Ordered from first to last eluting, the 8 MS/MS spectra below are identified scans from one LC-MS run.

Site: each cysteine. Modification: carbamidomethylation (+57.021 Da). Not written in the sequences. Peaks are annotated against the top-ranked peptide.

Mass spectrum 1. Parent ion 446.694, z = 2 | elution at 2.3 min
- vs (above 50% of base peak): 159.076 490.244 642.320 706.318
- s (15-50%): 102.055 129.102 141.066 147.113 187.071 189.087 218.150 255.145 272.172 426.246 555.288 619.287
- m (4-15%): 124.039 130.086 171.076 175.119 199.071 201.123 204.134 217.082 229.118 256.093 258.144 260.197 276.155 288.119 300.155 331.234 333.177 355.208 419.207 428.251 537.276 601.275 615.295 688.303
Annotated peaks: y1 175.119, y2 272.172, y3 419.207, y4 490.244, y5 619.287, y6 706.318, b2 187.071, y2-NH3 255.145, y3-CH4SO 355.208, y4-CH4SO 426.246, y5-CH4SO 555.288, y5-H2O 601.275, y6-CH4SO 642.320, y6-H2O 688.303, b3-H2O 256.093, a2 159.076, int. ES-CO 189.087, int. ES-H2O 199.071, int. ES 217.082, int. SEA 288.119, imm. E 102.055
Hits:
1) GESEAM(+15.99)PR | 99%

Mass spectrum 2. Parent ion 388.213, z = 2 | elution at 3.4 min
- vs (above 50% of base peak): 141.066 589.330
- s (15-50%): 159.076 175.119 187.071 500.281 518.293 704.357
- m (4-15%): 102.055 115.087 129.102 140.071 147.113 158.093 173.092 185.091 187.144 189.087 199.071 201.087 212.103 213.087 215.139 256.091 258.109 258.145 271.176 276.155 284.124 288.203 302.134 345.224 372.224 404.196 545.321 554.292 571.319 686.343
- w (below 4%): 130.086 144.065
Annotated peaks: y1 147.113, y2 276.155, y5 545.321, b5 500.281, y1-H2O 129.102, y1-NH3 130.086, y2-H2O 258.145, b2-H2O 213.087, a1 102.055
Hits:
1) ETGVIEK | 90%

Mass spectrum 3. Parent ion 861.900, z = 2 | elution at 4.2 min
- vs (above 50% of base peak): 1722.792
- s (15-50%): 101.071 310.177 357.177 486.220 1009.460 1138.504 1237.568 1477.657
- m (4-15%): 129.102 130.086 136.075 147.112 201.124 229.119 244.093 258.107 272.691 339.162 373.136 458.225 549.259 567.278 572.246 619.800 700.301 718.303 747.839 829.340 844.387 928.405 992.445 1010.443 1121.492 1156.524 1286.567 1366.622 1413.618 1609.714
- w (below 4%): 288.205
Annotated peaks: y1 147.112, y2 310.177, y4 567.278, y9 1009.460, y10 1138.504, y11 1237.568, y12 1366.622, y13++ 747.839, y14 1609.714, b2 229.119, b3 357.177, b4 486.220, b11 1156.524, b13 1413.618, y1-H2O 129.102, y1-NH3 130.086, y4-H2O 549.259, y9-NH3 992.445, y10-NH3 1121.492, y13-NH3 1477.657, b3-H2O 339.162, a2 201.124, a4 458.225, precursor 1722.792, int. DQ 244.093, int. QE 258.107, int. DQE 373.136, imm. Q 101.071, imm. Y 136.075
Hits:
1) LDQEVEGGRGDEQYK | 99%

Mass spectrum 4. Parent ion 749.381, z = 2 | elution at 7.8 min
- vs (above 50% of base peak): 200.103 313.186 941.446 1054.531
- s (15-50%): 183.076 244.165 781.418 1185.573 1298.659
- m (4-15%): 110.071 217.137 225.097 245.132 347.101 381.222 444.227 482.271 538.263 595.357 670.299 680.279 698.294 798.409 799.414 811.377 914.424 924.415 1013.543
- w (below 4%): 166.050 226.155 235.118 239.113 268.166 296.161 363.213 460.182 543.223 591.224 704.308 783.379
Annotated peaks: y2 244.165, y3 381.222, y4 482.271, y5 595.357, y7 781.418, y8 941.446, y9 1054.531, y10 1185.573, y11 1298.659, b2 200.103, b3 313.186, b4 444.227, y2-H2O 226.155, y3-H2O 363.213, y8-NH3 924.415, b2-NH3 183.076, b3-NH3 296.161, int. IM-CO 217.137, int. HP 235.118, int. TH 239.113, int. IM 245.132, int. CGE 347.101, int. LCGE 460.182, imm. H 110.071
Hits:
1) AQIMLCGEITHPK | 99%

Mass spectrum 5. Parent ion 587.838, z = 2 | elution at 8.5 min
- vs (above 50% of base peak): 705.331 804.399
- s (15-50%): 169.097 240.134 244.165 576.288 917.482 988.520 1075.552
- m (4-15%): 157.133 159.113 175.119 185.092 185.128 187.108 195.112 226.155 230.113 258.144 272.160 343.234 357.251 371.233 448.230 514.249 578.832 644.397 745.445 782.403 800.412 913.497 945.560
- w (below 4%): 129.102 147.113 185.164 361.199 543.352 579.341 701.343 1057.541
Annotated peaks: y1 147.113, y2 244.165, y3 357.251, y5 543.352, y6 644.397, y7 745.445, y9 945.560, b2 230.113, y1-H2O 129.102, y2-H2O 226.155, b5-NH3 514.249, b7-H2O 701.343, b8-H2O 800.412, b9-H2O 913.497, precursor-H2O++ 578.832
Hits:
1) QTSLTTSVIPK | 99%

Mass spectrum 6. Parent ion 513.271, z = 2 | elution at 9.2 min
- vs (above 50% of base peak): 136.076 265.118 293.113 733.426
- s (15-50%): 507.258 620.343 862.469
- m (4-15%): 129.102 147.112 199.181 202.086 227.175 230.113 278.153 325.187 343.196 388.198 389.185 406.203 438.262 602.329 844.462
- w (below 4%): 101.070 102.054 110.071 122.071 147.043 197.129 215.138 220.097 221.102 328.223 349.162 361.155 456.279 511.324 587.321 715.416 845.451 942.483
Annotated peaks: y1 147.112, y2 278.153, y4 507.258, y5 620.343, y6 733.426, y7 862.469, b2 293.113, y1-H2O 129.102, y3-H2O 388.198, y3-NH3 389.185, y6-H2O 715.416, y7-H2O 844.462, a2 265.118, int. LT-H2O 197.129, int. LL-CO 199.181, int. LT 215.138, int. LL 227.175, int. TQ 230.113, int. LTQ-H2O 325.187, int. LLT 328.223, int. LTQ 343.196, int. TQM 361.155, int. LLTQ 456.279, imm. Q 101.070, imm. E 102.054, imm. Y 136.076
Hits:
1) YELLTQMK | 99%

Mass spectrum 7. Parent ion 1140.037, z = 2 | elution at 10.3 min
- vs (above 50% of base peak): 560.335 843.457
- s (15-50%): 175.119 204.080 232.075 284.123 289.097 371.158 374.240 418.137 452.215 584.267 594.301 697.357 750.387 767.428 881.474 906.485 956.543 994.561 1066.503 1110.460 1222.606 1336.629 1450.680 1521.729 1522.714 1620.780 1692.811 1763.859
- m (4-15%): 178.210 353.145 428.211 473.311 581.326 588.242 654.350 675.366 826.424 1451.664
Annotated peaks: y1 175.119, y5 594.301, y7 750.387, y9 906.485, y10 1066.503, y12 1222.606, y13 1336.629, y14 1450.680, y15 1521.729, y16 1620.780, b2 232.075, b3 289.097, b4 418.137, b6 588.242, a2 204.080
Hits:
1) CAGEVAAVANNGVCGVGVAYNAR | 99%

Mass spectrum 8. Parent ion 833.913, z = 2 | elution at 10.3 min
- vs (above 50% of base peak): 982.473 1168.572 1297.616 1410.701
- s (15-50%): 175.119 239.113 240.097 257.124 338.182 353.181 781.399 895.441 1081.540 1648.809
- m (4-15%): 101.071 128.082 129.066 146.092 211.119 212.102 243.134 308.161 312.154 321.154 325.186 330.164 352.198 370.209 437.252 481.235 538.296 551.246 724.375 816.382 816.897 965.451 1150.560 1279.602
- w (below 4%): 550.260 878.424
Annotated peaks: y1 175.119, y2 338.182, y3 437.252, y4 538.296, y5 724.375, y6 781.399, y7 895.441, y8 982.473, y9 1081.540, y10 1168.572, y11 1297.616, y12 1410.701, b2 257.124, b3 370.209, y2-NH3 321.154, y8-NH3 965.451, y10-H2O 1150.560, y11-H2O 1279.602, b2-H2O 239.113, b2-NH3 240.097, b3-H2O 352.198, b3-NH3 353.181, b4-H2O 481.235, a1 101.071, int. LE 243.134, int. LES-H2O 312.154, int. LES 330.164
Hits:
1) QQLESVSNGWTVYR | 99%

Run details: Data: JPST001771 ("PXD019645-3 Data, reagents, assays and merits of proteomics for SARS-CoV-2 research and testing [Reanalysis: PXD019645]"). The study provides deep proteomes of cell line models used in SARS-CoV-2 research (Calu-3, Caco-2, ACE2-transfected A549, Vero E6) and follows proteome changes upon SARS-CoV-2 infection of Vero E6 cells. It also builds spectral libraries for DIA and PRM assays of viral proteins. Cell lysates digested, peptides fractionated into many fractions (possibly stable isotope labelled), analysed by LC-MS/MS on an Orbitrap Fusion Lumos; reanalysed with MaxQuant. The sample: material: cells. The peptides result from digestion with trypsin. Acquired on Orbitrap Fusion Lumos.